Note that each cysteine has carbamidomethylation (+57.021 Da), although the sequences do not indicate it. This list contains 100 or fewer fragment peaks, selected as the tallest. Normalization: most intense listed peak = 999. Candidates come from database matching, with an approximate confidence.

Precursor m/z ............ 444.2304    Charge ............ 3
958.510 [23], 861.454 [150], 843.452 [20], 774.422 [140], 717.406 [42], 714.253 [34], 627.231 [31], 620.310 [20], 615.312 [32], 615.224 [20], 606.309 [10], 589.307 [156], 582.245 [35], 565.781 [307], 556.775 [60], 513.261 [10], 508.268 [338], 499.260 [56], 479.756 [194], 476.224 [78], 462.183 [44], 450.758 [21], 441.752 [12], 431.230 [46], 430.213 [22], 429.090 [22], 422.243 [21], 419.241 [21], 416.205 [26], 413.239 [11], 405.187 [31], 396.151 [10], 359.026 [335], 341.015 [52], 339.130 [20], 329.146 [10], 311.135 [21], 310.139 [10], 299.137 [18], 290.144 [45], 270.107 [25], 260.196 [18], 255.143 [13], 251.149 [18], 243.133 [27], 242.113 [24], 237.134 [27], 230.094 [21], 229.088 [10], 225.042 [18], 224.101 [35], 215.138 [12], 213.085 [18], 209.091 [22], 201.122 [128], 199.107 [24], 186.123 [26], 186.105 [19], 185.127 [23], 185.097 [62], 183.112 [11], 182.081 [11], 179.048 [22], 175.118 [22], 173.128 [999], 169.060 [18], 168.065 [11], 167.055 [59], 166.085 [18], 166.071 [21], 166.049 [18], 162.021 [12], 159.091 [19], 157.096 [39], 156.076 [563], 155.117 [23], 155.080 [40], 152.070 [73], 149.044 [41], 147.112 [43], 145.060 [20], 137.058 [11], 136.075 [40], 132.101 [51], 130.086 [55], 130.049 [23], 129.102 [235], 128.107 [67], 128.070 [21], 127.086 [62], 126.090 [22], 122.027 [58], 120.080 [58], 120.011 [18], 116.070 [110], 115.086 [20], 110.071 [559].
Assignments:
* 290.144 = y2 +RD
* 476.224 = y3 +W
* 589.307 = y4 +L
* 717.406 = y5 +K
* 774.422 = y6 +G
* 861.454 = y7 +S
* 431.230 = y7^2
* 958.510 = y8 +P
* 479.756 = y8^2
* 508.268 = y9^2 +G
* 565.781 = y10^2 +D
* 615.312 = y11^2 +V
* 201.122 = b2 +TV
* 499.260 = y9-H2O^2
* 556.775 = y10-H2O^2
* 606.309 = y11-H2O^2
* 183.112 = b2-H2O
* 173.128 = a2
* 127.086 = GP-CO internal
* 145.060 = SG internal
* 155.080 = GP internal
* 186.123 = GK internal
* 224.101 = GPS-H2O internal
* 242.113 = GPS internal
* 270.107 = DGP internal
* 159.091 = Imm-W
Leading candidate: TVDGPSGKLWRD (firm, 99%)
Modifications: none | Backbone bonds with an ion: 10 of 11 | From protein: Glyceraldehyde-3-phosphate dehydrogenase (GAPDH, P04406) | Observed mass: 1329.669 Da | Order taken from the database: R11-D12

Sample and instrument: Material from Homo sapiens was analysed. Sample details: material: urine; clinical group: healthy; extract: endogenous peptide fraction (ultrafiltrate); fraction: fraction 7-9; method: LC-MS/MS, Q Exactive. Frag. method: HCD.